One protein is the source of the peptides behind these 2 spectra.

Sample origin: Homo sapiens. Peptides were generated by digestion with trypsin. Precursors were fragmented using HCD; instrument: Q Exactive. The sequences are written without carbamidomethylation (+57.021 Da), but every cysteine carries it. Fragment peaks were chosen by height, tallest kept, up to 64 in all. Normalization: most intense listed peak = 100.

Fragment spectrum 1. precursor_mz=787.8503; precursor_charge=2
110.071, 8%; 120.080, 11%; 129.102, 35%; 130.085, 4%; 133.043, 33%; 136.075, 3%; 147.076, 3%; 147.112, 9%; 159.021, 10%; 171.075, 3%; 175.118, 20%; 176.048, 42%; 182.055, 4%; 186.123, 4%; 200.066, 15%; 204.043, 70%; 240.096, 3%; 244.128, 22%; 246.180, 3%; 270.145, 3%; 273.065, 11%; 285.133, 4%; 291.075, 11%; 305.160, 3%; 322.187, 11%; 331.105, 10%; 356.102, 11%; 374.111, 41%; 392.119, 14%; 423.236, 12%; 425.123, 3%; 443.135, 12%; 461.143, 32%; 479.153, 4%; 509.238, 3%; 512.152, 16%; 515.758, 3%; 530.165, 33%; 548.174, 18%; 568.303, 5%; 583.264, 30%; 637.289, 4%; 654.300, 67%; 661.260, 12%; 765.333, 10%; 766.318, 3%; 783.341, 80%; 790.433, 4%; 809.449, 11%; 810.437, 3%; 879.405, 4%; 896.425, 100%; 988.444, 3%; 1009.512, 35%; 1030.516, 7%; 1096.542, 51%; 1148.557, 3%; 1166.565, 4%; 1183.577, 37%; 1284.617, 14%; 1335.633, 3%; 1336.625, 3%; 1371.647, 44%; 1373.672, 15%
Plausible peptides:
1) [+43.0058]-CSTSSLLEACTFR (very likely, 90%)
Fragment assignments:
Imm-F	120.080
Imm-C(cam)	133.043
y1	175.118
a1	176.048
b1	204.043
b2-H2O	273.065
b2	291.075
y2-NH3	305.160
y2	322.187
b3-H2O	374.111
b3	392.119
y3	423.236
b4-H2O	461.143
b4	479.153
b5-H2O	548.174
y4	583.264
y5	654.300
b6-H2O	661.260
y6-H2O	765.333
y6-NH3	766.318
y6	783.341
y7-NH3	879.405
y7	896.425
y8	1009.512
y9	1096.542
y10	1183.577
y11	1284.617
y12	1371.647

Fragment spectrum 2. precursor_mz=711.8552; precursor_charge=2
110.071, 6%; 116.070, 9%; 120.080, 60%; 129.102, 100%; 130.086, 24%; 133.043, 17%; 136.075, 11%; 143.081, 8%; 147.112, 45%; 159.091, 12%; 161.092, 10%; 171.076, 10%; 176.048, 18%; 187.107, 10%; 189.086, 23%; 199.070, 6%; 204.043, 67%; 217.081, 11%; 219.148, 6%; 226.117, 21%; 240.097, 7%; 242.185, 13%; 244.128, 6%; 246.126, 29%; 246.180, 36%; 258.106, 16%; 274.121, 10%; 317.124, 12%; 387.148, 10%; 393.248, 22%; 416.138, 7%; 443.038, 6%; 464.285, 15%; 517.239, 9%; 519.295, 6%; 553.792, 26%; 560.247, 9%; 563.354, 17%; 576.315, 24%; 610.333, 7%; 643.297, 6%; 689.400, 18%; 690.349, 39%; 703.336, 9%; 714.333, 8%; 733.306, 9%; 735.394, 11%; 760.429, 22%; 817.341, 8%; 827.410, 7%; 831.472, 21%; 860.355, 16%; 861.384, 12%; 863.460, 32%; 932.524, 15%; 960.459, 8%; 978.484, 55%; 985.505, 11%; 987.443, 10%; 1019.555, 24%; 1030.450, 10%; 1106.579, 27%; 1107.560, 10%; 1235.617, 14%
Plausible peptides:
1) [+43.0058]-CLKDGAGDVAFVK (very likely, 90%)
Fragment assignments:
Imm-F	120.080
y1-H2O	129.102
y1-NH3	130.086
Imm-C(cam)	133.043
y1	147.112
a1	176.048
b1	204.043
int(LK)	242.185
int(KD)	244.128
y2	246.180
b2	317.124
y3	393.248
y4	464.285
y11 2+	553.792
b4	560.247
y5	563.354
y12 2+	610.333
precursor-NH3 2+	703.336
y7	735.394
b8	860.355
y9	863.460
y10	978.484
b10	1030.450
y11	1106.579

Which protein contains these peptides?
Serotransferrin (TF, P02787).

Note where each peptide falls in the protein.
CLKDGAGDVAFVK (213-225), CSTSSLLEACTFR (684-696).

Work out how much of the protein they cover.
Together they cover 26 out of 698 residues (4%).